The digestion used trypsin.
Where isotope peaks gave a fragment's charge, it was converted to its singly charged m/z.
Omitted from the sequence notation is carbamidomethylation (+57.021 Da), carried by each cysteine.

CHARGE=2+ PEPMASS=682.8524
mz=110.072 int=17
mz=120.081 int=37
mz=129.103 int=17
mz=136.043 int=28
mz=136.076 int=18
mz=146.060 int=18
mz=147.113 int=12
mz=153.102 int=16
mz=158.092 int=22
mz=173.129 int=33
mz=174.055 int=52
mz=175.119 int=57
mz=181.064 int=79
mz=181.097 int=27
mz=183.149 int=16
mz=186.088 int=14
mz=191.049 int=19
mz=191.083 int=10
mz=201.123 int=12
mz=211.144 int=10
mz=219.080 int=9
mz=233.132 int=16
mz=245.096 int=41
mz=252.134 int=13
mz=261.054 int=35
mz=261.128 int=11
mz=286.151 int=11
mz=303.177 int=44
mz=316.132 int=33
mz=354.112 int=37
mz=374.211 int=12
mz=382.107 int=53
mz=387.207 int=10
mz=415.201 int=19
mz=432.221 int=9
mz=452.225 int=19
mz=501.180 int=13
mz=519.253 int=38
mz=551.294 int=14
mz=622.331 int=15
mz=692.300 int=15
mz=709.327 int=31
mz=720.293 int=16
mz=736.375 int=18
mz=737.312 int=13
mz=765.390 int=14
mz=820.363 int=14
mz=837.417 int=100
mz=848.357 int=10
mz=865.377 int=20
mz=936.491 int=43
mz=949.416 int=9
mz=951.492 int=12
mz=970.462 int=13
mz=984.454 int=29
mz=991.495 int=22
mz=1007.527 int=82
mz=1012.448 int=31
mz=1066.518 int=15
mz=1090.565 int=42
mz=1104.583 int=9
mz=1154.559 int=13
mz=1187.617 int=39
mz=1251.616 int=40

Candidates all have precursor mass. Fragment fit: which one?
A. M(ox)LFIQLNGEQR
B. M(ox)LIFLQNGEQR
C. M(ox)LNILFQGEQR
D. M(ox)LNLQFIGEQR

(B)
Count the b and y ions that match: 5 for A, 7 for B, 5 for C and 5 for D.

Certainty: 99%
Peak labels:
immonium F: 120.08
y1-17: 158.09
y1: 175.12
a2: 233.13
b2: 261.13
y2-17: 286.15
y2: 303.18
b3: 374.21
y3: 432.22
y8: 991.50
y9: 1104.58